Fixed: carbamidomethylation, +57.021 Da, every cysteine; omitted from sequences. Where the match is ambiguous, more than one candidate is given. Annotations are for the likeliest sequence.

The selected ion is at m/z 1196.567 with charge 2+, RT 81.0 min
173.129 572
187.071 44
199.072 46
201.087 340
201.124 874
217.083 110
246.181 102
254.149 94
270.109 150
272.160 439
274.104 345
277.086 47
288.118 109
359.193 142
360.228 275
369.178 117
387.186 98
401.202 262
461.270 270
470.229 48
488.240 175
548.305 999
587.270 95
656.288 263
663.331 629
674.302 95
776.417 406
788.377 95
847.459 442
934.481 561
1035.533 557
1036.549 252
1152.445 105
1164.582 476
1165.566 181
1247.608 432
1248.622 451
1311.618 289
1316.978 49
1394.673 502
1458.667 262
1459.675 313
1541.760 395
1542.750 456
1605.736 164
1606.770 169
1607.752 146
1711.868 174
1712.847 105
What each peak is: 246.181 [y2 +VK] | 360.228 [y3 +N] | 461.270 [y4 +T] | 548.305 [y5 +S] | 663.331 [y6 +D] | 776.417 [y7 +L] | 847.459 [y8 +A] | 934.481 [y9 +S] | 1035.533 [y10 +T] | 1164.582 [y11 +E] | 1311.618 [y12 +M[+15.9949]] | 1605.736 [y14 +FF] | 201.124 [b2 +SL] | 272.160 [b3 +A] | 401.202 [b4 +E] | 488.240 [b5 +S] | 674.302 [b7 +EG] | 1458.667 [b13] | 1247.608 [y12-CH4SO] | 1541.760 [y14-CH4SO] | 1711.868 [y16-CH4SO] | 254.149 [b3-H2O] | 470.229 [b5-H2O] | 656.288 [b7-H2O] | 173.129 [a2] | 187.071 [int(EG)] | 199.072 [int(ES-H2O)] | 201.087 [int(AE)] | 217.083 [int(ES)] | 270.109 [int(AES-H2O)] | 274.104 [int(SEG)] | 277.086 [int(M[+15.9949]E)] | 288.118 [int(AES)] | 387.186 [int(SEGL)] | 1248.622 [y12-CH4SO M+1] | 1459.675 [b13 M+1]
Hits: {"SLAESEGLFFM[+15.9949]ETSALDSTNVK": "99%"}
Modified residues: oxidation on M11; Formula: C103H162N24O39S; Explained intensity: 82%; Backbone bonds with an ion: 17 of 21; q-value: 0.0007; Observed mass: 2391.119 Da; Stretches of unproven order: S1-L2, E6-G7, V21-K22

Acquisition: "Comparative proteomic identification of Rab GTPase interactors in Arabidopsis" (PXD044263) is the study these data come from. Biological source: Arabidopsis thaliana. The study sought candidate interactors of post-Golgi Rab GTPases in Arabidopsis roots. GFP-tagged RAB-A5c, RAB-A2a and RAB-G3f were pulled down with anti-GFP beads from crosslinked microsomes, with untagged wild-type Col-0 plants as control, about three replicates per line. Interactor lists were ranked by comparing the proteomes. Sample details: strain: Col-0; material: roots; treatment: naphthyl acetic acid; dose: 5 µM; time: 3 days after treatment (17 days growth); medium: 0.3x Murashige and Skoog, 1% sucrose, liquid; extract: anti-GFP co-immunoprecipitation of crosslinked microsomes. The enzyme used for digestion was trypsin. These spectra were measured on Q Exactive.